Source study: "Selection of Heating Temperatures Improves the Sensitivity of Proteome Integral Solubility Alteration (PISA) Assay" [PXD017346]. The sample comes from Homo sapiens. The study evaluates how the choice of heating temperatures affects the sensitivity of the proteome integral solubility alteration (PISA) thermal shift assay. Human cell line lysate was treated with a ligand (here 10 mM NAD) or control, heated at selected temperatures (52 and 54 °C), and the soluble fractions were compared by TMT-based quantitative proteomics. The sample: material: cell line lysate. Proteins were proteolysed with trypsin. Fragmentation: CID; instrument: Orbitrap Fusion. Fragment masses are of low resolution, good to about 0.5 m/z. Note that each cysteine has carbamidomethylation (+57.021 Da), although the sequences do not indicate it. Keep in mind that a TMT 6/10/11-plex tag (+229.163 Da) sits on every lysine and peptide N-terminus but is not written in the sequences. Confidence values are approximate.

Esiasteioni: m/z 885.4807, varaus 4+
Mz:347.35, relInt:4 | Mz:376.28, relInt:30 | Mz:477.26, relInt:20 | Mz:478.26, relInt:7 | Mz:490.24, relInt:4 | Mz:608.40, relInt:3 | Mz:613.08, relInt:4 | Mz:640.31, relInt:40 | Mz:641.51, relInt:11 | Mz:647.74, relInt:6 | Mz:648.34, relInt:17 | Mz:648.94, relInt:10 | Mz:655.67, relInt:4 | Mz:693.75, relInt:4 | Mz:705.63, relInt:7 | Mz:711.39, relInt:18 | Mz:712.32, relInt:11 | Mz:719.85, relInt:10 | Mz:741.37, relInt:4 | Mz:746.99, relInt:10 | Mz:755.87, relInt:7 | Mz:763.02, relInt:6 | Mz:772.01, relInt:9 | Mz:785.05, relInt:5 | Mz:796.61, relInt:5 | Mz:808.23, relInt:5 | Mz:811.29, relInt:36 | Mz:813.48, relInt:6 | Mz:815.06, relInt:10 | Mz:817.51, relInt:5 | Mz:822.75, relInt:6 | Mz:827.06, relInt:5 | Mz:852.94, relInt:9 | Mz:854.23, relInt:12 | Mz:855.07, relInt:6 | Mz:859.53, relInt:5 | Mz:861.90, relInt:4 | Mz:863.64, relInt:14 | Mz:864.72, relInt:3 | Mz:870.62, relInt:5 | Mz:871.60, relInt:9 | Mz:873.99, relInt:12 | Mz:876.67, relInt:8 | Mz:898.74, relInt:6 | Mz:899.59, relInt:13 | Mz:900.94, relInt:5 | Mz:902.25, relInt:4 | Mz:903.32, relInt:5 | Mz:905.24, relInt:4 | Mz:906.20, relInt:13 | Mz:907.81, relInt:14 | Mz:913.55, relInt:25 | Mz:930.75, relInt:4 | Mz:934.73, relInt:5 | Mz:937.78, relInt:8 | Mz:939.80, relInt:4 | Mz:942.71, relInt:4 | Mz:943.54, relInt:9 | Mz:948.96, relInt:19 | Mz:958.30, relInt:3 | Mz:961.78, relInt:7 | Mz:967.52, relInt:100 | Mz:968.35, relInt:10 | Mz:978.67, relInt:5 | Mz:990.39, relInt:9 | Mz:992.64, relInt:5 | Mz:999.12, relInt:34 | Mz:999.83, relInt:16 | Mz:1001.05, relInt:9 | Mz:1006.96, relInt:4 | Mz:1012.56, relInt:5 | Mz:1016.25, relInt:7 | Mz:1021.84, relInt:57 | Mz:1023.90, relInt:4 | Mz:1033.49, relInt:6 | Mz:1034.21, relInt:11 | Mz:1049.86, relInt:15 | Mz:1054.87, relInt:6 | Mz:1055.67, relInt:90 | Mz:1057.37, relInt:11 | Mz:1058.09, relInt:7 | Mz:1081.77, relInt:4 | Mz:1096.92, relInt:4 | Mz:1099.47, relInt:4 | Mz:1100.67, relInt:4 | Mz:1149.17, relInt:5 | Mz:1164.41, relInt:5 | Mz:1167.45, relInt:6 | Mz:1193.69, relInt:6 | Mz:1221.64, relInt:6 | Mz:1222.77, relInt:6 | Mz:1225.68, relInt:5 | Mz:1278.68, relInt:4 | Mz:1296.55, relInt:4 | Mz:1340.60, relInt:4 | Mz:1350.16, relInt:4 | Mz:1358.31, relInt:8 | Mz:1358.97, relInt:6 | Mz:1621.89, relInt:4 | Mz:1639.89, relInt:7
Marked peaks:
  376.28 y1
  477.26 y2
  640.31 y3
  711.39 y4
  1099.47 y7
  772.01 y11++
  907.81 y14++
  1222.77 y20++
  741.37 b5
  967.52 b7
  648.34 b10++
  863.64 b14++
  948.96 b16++
  999.12 b17++
  1358.31 b23++
  608.40 b4-H2O
  1621.89 b13-NH3
  478.26 y2 iso1
  712.32 y4 iso1
  968.35 b7 iso1
Proposed peptide: AVILDLLQEALTESGLTSQDIDCIAYTK
Reliability: 0.90
Alternative assignments: none
Modifications: only the fixed ones
Molecular formula: C150[13C]8H262N34[15N]2O52S
Monoisotopic mass: 3537.8894 Da
Share of listed intensity explained: 34%
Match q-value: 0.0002
Source protein: tRNA N6-adenosine threonylcarbamoyltransferase (OSGEP, Q9NPF4)
Position in protein: 51-78
Species: Homo sapiens
Order not shown by the fragments: A1-D5, E9-A10, L11-S14, G15-L16, S18-I21, D22-C23